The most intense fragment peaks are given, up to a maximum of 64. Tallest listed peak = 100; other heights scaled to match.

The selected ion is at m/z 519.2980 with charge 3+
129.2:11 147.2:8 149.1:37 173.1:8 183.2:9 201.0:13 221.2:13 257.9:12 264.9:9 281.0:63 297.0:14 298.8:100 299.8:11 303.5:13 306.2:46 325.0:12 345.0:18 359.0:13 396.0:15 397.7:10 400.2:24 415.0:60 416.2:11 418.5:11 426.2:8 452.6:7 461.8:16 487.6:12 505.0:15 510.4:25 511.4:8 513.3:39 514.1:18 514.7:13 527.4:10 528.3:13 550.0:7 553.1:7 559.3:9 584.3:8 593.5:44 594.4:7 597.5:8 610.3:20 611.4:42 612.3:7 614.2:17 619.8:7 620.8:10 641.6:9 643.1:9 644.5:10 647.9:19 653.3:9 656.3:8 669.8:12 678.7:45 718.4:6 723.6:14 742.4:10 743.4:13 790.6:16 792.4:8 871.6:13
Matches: {"EAAVSKVETLQRPK": 0.99}
PTMs: none | Calculated monoisotopic mass: 1554.8730 Da | Share of listed intensity explained: 27% | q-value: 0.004 | Source protein: Squalene--hopene cyclase (shc, A0A1S1NYH7) | Protein positions: 3-16 | Species: Methylorubrum extorquens | Order taken from the database: E1-A2, K6-V7, T9-L10, R12-P13
Interpreted peaks: y12++ = 678.7 | y10++ = 593.5 | precursor-H2O+++ = 513.3 | y4-H2O = 510.4 | y3 = 400.2 | y10+++ = 396.0 | y4 = 528.3 | b2 = 201.0 | b10++ = 514.7 | y7 = 871.6 | y6 = 742.4 | y11++ = 643.1 | a2 = 173.1 | y10-H2O++ = 584.3 | y1 = 147.2 | y9++ = 550.0 | y12+++ = 452.6

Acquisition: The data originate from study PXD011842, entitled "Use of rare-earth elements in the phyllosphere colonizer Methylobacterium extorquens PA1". The biological material was derived from Methylorubrum extorquens PA1. Recorded for this sample: strain: PA1; material: bacterial cells. Digest: trypsin. Spectra were recorded on Orbitrap Fusion using HCD fragmentation. MS2 resolution: low (0.5 m/z tolerance).